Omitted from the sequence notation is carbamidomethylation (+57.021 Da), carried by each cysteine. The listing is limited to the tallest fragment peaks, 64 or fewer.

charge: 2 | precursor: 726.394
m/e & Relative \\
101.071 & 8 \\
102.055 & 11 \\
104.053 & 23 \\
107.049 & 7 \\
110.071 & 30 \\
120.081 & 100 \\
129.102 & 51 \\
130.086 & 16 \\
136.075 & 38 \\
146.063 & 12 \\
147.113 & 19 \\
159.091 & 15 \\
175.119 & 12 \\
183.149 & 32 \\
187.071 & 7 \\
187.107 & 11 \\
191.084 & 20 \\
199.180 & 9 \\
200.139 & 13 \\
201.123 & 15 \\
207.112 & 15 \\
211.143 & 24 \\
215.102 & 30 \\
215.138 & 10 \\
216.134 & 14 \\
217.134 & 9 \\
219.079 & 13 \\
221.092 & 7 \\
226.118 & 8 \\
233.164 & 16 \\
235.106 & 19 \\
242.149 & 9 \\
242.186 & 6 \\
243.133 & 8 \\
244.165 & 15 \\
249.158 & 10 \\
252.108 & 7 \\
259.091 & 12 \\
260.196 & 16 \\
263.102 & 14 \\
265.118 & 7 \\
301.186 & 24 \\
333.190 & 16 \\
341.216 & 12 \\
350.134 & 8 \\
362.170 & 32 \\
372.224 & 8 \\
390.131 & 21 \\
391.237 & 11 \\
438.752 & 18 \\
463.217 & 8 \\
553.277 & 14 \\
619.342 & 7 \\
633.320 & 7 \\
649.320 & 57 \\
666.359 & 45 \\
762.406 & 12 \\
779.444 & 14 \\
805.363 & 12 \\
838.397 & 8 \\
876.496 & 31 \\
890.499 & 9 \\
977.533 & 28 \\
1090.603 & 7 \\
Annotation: 102.055 -> immonium E, 104.053 -> immonium M, 120.081 -> immonium F, 129.102 -> y1-H2O, 130.086 -> y1-NH3, 147.113 -> y1, 187.107 -> a2, 215.102 -> b2, 242.186 -> y2-H2O, 260.196 -> y2, 362.170 -> b3, 390.131 -> internal P(ox)EM(ox), 463.217 -> internal DFLS, 619.342 -> y10++, 649.320 -> y5, 762.406 -> y6, 890.499 -> y7, 977.533 -> y8
Rank 1: VDFLSKLP(ox)EM(ox)LK
How sure: moderate, 75%

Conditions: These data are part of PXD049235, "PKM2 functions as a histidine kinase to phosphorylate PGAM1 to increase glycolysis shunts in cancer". Biological source: Homo sapiens. Experimental condition: strain: A549; material: cells; extract: PGAM1 immunoprecipitate, in-gel digest. Protease used: trypsin. The mass spectrometer used was Q Exactive HF, with HCD as the fragmentation method.